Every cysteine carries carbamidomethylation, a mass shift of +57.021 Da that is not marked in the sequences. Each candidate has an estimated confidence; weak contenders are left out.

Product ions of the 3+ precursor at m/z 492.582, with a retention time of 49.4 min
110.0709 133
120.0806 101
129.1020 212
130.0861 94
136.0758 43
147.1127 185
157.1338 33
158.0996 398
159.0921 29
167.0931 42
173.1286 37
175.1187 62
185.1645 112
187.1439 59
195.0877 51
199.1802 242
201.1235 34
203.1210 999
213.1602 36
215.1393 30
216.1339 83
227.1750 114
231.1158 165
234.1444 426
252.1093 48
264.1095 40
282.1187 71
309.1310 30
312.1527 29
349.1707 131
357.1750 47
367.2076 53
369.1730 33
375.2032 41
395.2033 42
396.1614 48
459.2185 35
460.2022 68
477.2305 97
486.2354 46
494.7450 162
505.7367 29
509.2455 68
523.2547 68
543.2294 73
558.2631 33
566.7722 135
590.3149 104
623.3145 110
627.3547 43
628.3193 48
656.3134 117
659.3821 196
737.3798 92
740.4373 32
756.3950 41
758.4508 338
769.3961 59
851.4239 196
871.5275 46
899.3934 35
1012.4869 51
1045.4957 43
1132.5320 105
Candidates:
- MVLSGHNFLQDSK (confidence 99%)
Modified residues: none | Elemental formula: C64H102N18O20S | Calculated mass: 1474.7238 Da | Share of listed intensity explained: 68% | Backbone bonds with an ion: 11 of 12 | From protein: Nuclear factor of activated T-cells, cytoplasmic 1 (NFATC1, O95644) | Residues: 614-626 | Observed mass: 1474.724 Da | Order not fixed by the main ion series: M1-V2
Fragment assignments:
ion	m/z
immonium H	110.0709
immonium F	120.0806
y1-H2O	129.1020
y1-NH3	130.0861
y1	147.1127
internal-GH-CO	167.0931
internal-LS-CO	173.1286
internal-VL-CO	185.1645
internal-GH	195.0877
internal-LS	201.1235
a2	203.1210
internal-VL	213.1602
y2-H2O	216.1339
b2	231.1158
y2	234.1444
internal-HN	252.1093
internal-SGH-H2O	264.1095
internal-SGH	282.1187
internal-GHN	309.1310
y3	349.1707
internal-LQD	357.1750
internal-NFL	375.2032
internal-LSGH	395.2033
internal-SGHN	396.1614
y4-H2O	459.2185
y4-NH3	460.2022
y4	477.2305
y8-NH3++	486.2354
y8++	494.7450
y9++	523.2547
y10-NH3++	558.2631
y10++	566.7722
y5	590.3149
y11++	623.3145
b12-H2O++	656.3134
y6	737.3798
y7	851.4239
y9	1045.4957
y10	1132.5320

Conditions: The sample was prepared from Homo sapiens. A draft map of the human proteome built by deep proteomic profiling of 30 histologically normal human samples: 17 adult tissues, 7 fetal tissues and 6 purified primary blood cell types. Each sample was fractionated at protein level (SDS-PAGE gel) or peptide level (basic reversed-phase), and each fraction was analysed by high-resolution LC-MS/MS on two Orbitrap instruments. The sample: clinical group: histologically normal; time: adult; material: B cells; extract: basic reversed-phase peptide fractionation; method: basic reversed-phase fractionation, LTQ Orbitrap Elite; fraction: 22. Proteins were cut into peptides with trypsin. The data were collected using HCD fragmentation.